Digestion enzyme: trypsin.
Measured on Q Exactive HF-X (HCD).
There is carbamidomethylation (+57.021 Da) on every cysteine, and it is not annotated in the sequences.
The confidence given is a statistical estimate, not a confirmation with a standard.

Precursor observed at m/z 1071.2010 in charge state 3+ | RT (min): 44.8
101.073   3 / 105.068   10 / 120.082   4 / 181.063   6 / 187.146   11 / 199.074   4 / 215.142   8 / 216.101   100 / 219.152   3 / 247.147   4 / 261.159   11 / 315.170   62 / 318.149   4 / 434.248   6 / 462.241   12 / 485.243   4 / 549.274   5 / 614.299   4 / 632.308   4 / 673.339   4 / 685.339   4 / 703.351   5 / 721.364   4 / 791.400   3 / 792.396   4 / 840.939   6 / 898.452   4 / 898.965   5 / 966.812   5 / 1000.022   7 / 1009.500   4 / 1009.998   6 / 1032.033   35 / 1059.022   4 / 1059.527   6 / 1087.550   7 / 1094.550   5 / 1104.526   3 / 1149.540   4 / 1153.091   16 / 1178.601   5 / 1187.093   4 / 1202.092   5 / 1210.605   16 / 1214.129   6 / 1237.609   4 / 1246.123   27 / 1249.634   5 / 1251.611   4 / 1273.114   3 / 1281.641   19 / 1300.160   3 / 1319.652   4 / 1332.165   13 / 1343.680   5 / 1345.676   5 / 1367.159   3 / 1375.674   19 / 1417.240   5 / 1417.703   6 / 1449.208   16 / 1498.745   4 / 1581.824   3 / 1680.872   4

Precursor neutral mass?
In daltons, 3210.581, from (m/z − 1.00728) × 3.

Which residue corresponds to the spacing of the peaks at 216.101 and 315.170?
gap=99.069; residue=valine (V); residue mass=99.068

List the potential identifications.
SQVFSTAADNQPAVDVHVLQGERPM(ox)AADNK (99%)

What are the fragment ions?
m/z 101.073: immonium Q
m/z 120.082: immonium F
m/z 199.074: b2-NH3
m/z 216.101: b2
m/z 219.152: int. VF-CO
m/z 247.147: int. VF
m/z 261.159: y2
m/z 315.170: b3
m/z 434.248: a4
m/z 462.241: b4
m/z 549.274: b5
m/z 632.308: b6-H2O
m/z 673.339: y12++
m/z 703.351: b7-H2O
m/z 721.364: b7
m/z 791.400: y14++
m/z 792.396: b8
m/z 840.939: y15++
m/z 898.452: y16++
m/z 1032.033: y19++
m/z 1087.550: y20-NH3++
m/z 1104.526: y10
m/z 1149.540: b11
m/z 1153.091: y21++
m/z 1178.601: y22-CH4SO++
m/z 1202.092: y22-NH3++
m/z 1210.605: y22++
m/z 1214.129: y23-CH4SO++
m/z 1237.609: y23-NH3++
m/z 1246.123: y23++
m/z 1249.634: y24-CH4SO++
m/z 1273.114: y24-NH3++
m/z 1281.641: y24++
m/z 1300.160: y25-CH4SO++
m/z 1332.165: y25++
m/z 1343.680: y26-CH4SO++
m/z 1345.676: y12
m/z 1367.159: y26-NH3++
m/z 1375.674: y26++
m/z 1449.208: y27++
m/z 1498.745: y28++
m/z 1680.872: y15

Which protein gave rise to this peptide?
Chaperone protein DnaK (dnaK, A0AAW8R8X6, Carnobacterium divergens), residues 394 to 423 (other genes whose proteins hold it: 1).

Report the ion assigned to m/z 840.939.
The peak at m/z 840.939 is y15++: the last 15 residues (VHVLQGERPMAADNK), charge 2+.

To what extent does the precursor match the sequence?
The m/z calculates to 1071.1861, so the error is +13.9 ppm.

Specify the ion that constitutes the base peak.
The m/z 216.101 peak is b2, meaning the first 2 residues (SQ), charge 1+.